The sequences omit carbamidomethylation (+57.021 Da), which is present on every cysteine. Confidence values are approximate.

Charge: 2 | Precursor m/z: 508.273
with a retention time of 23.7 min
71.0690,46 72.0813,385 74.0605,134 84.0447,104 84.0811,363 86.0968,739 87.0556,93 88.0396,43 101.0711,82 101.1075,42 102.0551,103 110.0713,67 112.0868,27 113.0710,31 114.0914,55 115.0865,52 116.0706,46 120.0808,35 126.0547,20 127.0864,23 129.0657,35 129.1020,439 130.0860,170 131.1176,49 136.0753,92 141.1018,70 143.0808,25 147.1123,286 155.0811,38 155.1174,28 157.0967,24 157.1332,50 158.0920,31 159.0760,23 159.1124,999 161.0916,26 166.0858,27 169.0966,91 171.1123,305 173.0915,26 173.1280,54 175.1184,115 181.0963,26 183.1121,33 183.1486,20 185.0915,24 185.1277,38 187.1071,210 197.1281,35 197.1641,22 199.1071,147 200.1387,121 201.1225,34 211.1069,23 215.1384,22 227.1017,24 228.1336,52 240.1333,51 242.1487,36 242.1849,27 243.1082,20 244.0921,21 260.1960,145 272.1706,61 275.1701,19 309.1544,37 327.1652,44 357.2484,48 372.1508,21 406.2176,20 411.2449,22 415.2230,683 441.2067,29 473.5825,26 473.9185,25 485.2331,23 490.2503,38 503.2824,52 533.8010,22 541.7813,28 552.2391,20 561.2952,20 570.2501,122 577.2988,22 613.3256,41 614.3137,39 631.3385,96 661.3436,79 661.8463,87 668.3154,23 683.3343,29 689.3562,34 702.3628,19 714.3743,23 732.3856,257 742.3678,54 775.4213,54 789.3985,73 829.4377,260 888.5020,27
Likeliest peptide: SVPTQNELK
Probability correct: 0.99
Mods: none; Calculated mass: 1014.5346 Da; Matched intensity: 73%; Bond coverage: 6 of 8; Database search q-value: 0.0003; Precursor neutral mass: 1014.531 Da
Assigned peaks:
* 159.1124 = a2
* 86.0968 = imm L/I
* 415.2230 = y7 2+
* 129.1020 = y1-H2O
* 72.0813 = imm V
* 84.0811 = imm K-NH3
* 171.1123 = int(PT-CO)
* 147.1123 = y1
* 829.4377 = y7
* 732.3856 = y6
* 187.1071 = b2
* 130.0860 = y1-NH3
* 199.1071 = int(PT)
* 260.1960 = y2
* 74.0605 = imm T
* 570.2501 = int(PTQNE)
* 84.0447 = imm E-H2O
* 102.0551 = imm E
* 631.3385 = y5
* 87.0556 = imm N
* 169.0966 = b2-H2O
* 101.0711 = imm Q
* 503.2824 = y4
* 327.1652 = int(PTQ)
* 101.1075 = imm K
* 613.3256 = y5-H2O
* 614.3137 = y5-NH3
* 309.1544 = int(PTQ-H2O)
* 197.1281 = int(VP)
* 683.3343 = int(PTQNEL)
* 441.2067 = int(PTQN)
* 242.1849 = y2-H2O
* 181.0963 = int(PT-H2O)
* 714.3743 = y6-H2O
* 485.2331 = int(QNEL)
* 244.0921 = int(NE)
* 372.1508 = int(QNE)
* 406.2176 = y7-H2O 2+
* 243.1082 = int(QN)

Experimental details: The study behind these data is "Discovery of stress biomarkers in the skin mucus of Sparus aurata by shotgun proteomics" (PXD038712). Origin (species): Sparus aurata. Experimental condition: material: skin mucus; treatment: hypoxia. Protease used: trypsin. Instrument of acquisition: Q Exactive.